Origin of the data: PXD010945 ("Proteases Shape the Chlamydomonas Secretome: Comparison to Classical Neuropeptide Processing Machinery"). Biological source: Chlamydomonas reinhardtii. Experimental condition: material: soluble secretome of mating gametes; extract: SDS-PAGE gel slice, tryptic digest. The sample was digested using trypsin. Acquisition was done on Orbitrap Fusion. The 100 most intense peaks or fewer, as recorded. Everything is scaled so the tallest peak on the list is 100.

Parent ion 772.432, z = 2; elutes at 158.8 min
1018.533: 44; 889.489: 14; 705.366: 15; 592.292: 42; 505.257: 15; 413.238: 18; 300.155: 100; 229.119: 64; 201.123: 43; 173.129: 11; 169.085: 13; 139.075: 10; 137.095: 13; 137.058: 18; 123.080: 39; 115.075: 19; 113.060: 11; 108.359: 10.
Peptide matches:
#1 DLALIEALLSSAAEK (very strong)
PTMs: none | Calculated monoisotopic mass: 1542.8505 Da | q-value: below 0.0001 | Order taken from the database: D1-L2, A7-L8, S11-K15
Peak assignments:
201.123 → a2
229.119 → b2
300.155 → b3
413.238 → b4
505.257 → y5
592.292 → y6
705.366 → y7
889.489 → y9
1018.533 → y10